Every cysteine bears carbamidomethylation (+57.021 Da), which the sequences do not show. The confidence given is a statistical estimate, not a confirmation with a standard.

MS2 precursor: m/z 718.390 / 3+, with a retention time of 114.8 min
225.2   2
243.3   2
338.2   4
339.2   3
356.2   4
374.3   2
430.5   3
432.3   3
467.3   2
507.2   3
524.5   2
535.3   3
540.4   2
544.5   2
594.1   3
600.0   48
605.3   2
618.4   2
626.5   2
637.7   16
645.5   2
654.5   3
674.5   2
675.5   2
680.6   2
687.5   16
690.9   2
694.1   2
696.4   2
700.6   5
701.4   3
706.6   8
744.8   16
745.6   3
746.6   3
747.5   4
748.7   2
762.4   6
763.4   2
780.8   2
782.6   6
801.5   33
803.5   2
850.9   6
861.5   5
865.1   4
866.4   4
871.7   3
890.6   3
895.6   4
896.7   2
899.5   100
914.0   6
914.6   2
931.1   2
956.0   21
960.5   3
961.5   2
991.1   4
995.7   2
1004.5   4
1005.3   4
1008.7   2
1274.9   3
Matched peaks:
243.3,b2
338.2,b3-H2O
356.2,b3
600.0,y16^3
637.7,y11^2 or y17^3
687.5,y12^2
744.8,y13^2
762.4,b7-H2O
763.4,b7-H2O iso1
801.5,y14^2
850.9,y15^2
861.5,b8-H2O
899.5,y16^2
956.0,y17^2
Rank 1: QNLPVLDVPEDVVEEGVR(+10)K(+8) (prob. 99%)
Modifications: a heavy SILAC label on R18 and a heavy SILAC label on K19
Chemical formula: C81[13C]12H155N19[15N]6O32
Calculated mass: 2152.1495 Da
Intensity explained: 65%
Protein's organism: Staphylococcus aureus
Order not shown by the fragments: Q1-N2, V8-K19

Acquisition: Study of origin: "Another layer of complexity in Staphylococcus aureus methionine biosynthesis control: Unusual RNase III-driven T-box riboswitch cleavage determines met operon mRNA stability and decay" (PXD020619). Sampled organism(s): Staphylococcus aureus subsp. aureus str. Newman. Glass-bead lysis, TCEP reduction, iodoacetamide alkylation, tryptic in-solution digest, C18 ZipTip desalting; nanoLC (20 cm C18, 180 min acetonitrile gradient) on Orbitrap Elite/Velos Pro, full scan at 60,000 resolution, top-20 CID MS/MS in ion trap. Protease used: trypsin. Fragmentation technique: CID. Low-resolution MS/MS; allow 0.5 m/z on fragment masses.